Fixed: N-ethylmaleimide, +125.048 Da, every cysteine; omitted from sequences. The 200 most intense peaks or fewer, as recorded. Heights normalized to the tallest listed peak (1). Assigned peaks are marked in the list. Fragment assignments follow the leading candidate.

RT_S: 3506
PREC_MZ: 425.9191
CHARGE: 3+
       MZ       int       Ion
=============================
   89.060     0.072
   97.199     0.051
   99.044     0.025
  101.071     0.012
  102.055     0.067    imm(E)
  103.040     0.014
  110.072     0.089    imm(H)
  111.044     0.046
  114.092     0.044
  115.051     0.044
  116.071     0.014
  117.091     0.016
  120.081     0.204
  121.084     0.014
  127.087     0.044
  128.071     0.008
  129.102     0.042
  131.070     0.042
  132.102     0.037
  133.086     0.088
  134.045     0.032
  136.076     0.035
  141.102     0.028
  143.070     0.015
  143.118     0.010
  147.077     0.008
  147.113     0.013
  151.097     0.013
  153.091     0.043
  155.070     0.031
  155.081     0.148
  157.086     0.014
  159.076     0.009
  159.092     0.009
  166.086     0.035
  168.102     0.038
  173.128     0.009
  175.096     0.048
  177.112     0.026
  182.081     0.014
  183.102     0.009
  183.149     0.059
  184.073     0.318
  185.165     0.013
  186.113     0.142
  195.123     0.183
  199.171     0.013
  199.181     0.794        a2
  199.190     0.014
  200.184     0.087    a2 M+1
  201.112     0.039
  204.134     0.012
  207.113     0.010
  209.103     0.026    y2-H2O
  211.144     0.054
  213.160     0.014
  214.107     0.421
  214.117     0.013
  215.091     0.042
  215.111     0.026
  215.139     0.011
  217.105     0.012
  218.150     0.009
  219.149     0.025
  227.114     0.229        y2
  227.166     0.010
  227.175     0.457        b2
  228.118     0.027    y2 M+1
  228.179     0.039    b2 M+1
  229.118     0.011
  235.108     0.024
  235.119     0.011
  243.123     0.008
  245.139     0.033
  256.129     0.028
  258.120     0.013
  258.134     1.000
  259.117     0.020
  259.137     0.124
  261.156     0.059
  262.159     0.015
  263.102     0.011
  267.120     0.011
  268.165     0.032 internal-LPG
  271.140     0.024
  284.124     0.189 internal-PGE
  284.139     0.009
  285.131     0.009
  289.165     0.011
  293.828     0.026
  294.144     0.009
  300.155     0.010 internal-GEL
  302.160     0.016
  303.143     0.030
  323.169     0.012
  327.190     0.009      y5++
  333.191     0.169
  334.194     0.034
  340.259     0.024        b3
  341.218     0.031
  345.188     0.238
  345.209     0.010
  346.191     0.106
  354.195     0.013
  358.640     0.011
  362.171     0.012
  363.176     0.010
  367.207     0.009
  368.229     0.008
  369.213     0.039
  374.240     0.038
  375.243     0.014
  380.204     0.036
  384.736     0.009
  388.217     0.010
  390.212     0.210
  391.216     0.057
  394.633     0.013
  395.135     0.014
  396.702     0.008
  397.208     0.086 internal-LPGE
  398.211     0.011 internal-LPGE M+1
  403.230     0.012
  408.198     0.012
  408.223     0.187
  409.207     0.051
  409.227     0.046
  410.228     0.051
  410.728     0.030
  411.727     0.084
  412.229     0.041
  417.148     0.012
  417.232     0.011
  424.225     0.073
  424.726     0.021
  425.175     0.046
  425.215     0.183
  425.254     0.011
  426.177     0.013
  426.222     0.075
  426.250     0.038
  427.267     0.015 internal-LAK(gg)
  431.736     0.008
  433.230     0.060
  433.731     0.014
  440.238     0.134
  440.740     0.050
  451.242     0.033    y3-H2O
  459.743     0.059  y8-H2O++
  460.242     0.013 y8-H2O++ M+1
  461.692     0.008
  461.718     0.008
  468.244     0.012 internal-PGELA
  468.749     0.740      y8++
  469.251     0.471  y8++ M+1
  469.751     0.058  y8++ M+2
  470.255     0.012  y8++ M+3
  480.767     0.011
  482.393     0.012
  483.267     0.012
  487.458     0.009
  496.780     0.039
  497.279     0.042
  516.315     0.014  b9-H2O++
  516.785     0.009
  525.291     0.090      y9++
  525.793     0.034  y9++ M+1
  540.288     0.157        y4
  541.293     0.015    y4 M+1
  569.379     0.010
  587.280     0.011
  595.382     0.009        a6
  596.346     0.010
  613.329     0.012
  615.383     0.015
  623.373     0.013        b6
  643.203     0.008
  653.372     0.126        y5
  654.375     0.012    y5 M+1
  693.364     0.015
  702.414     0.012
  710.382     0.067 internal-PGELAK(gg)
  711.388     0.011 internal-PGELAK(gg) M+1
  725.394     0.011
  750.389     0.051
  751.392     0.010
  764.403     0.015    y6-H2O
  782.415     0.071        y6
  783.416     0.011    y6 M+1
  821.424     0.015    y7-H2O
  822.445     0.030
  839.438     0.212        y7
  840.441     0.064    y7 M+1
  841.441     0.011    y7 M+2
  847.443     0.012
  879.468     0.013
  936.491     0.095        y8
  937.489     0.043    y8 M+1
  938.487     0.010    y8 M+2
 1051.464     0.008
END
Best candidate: LILPGELAK(gg)HA (0.50); or LLLPGELAK(gg)HA (0.50)

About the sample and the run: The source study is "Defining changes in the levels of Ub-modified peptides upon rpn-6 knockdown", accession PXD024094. Organism: Caenorhabditis elegans. Conditions of this sample: material: whole worms; genotype: wild type; time: day 5 of adulthood; extract: diGly (K-ε-GG) peptide enrichment; treatment: rpn-6 RNAi. The proteins were cleaved with trypsin. Instrument: Q Exactive HF (fragmentation by HCD).